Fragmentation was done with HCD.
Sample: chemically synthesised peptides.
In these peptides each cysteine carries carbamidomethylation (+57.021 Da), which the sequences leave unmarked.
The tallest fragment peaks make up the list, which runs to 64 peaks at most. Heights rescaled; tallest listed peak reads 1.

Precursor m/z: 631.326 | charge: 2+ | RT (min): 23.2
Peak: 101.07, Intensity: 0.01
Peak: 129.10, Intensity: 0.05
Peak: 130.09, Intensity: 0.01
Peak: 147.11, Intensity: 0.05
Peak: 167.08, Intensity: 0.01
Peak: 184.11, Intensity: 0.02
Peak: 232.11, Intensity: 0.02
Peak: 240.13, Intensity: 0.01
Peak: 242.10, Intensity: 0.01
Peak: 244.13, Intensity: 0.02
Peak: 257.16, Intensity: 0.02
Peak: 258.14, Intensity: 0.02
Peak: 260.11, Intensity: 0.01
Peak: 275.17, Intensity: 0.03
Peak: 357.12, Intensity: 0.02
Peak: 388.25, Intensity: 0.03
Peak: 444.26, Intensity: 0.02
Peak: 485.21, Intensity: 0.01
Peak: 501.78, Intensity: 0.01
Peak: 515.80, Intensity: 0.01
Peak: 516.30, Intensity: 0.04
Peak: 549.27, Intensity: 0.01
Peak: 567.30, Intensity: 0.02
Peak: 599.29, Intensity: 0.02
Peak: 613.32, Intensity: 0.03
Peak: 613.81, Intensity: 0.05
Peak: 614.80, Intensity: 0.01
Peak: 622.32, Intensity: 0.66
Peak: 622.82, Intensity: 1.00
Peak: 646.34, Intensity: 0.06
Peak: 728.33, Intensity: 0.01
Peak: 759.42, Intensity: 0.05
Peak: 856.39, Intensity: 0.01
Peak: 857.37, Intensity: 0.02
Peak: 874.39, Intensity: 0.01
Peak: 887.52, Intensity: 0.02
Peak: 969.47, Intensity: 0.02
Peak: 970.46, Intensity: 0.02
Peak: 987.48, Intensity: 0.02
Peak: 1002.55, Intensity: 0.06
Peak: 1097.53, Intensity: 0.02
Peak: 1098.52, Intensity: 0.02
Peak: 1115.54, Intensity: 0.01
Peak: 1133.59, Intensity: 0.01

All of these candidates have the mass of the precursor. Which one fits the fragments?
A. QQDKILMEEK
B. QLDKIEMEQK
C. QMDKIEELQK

C, that is, QMDKIEELQK.

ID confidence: 99%
Labelled peaks: 147.11 is y1 | 275.17 is y2 | 388.25 is y3 | 646.34 is y5 | 759.42 is y6 | 887.52 is y7 | 444.26 is y7++ | 1002.55 is y8 | 501.78 is y8++ | 1133.59 is y9 | 567.30 is y9++ | 260.11 is b2 | 874.39 is b7 | 987.48 is b8 | 1115.54 is b9 | 129.10 is y1-H2O | 130.09 is y1-NH3 | 257.16 is y2-H2O | 258.14 is y2-NH3 | 242.10 is b2-H2O | 357.12 is b3-H2O | 485.21 is b4-H2O | 599.29 is b5-NH3 | 728.33 is b6-NH3 | 856.39 is b7-H2O | 857.37 is b7-NH3 | 969.47 is b8-H2O | 970.46 is b8-NH3 | 1097.53 is b9-H2O | 1098.52 is b9-NH3 | 549.27 is b9-H2O++ | 101.07 is a1 | 232.11 is a2 | 622.32 is p-H2O++ | 622.82 is p-NH3++ | 244.13 is DK internal